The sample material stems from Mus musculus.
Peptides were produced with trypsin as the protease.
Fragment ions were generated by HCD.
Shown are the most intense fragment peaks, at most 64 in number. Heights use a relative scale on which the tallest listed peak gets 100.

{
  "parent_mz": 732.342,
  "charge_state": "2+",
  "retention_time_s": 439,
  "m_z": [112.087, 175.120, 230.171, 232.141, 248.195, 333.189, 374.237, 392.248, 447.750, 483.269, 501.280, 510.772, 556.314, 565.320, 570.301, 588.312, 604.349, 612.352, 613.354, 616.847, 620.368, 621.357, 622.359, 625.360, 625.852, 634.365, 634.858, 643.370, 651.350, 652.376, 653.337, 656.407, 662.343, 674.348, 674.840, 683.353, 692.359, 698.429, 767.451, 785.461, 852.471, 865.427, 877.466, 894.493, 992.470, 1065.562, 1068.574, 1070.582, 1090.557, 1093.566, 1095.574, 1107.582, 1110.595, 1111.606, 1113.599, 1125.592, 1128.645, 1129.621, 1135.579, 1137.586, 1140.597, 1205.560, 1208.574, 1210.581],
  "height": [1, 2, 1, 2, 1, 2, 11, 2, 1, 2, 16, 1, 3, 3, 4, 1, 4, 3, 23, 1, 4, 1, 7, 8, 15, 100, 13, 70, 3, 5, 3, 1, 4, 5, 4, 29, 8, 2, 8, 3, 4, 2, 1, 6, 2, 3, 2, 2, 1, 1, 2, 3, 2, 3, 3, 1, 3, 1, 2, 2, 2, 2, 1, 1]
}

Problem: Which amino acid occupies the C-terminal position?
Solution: The residue is arginine (R).

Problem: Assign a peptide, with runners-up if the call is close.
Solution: (+304.21)-S(+79.97)PARS(+79.97)PATGR, almost certain, 99%

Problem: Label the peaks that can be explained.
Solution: immonium R-NH3 = 112.087, y1 = 175.120, y2 = 232.141, y3 = 333.189, y9-H3PO4^2 = 447.750, y5-H2O = 483.269, y5 = 501.280, y6-H3PO4 = 570.301, parent-H3PO4^2 = 683.353, b4-H3PO4 = 698.429, b5-H3PO4 = 865.427, y9-H3PO4 = 894.493, y9 = 992.470

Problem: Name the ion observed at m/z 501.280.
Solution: Ion y5 is the peak at m/z 501.280: the last 5 residues (PATGR), charge 1+.

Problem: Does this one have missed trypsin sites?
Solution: 1; cleavage was missed after R4.

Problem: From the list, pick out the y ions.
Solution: y1, y2, y3, y5 and y9.